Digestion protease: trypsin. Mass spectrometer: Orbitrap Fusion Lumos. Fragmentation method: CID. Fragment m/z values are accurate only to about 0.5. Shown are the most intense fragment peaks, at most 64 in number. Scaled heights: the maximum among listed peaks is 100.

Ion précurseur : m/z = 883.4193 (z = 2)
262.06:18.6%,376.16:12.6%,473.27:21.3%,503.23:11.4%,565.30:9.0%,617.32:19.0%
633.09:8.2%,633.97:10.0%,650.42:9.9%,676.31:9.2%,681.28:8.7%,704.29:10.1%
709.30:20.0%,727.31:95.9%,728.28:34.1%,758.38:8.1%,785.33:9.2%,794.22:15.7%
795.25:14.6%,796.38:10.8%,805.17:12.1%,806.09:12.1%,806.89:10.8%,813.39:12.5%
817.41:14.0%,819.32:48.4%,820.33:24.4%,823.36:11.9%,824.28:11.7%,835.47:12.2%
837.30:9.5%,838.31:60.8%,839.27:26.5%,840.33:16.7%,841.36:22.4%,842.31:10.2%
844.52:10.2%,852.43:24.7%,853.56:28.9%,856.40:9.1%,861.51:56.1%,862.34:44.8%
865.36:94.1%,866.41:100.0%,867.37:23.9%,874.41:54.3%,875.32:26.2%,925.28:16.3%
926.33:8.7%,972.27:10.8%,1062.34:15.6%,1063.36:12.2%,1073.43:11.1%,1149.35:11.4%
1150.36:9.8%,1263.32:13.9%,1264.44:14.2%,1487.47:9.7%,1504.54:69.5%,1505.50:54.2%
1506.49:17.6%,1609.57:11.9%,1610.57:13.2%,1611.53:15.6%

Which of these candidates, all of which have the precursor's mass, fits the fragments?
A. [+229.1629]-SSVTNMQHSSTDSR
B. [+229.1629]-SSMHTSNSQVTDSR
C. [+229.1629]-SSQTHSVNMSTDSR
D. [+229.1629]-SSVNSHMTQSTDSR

D. The b and y ion matches total 6 for A, 3 for B, 6 for C and 15 for D.

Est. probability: 0.99
What each peak is: y2+ 262.06, a2+ 376.16, b3+ 503.23, y5+ 565.30, b4+ 617.32, a5+ 676.31, b5+ 704.29, y7+ 794.22, a6+ 813.39, b6-H2O+ 823.36, b6+ 841.36, b6+ M+1 842.31, p-H2O++ 874.41, y8+ 925.28, y8+ M+1 926.33, b7+ 972.27, y9+ 1062.34, y9+ M+1 1063.36, b8+ 1073.43, y10+ 1149.35, y10+ M+1 1150.36, y11+ 1263.32, b12+ 1504.54, b12+ M+1 1505.50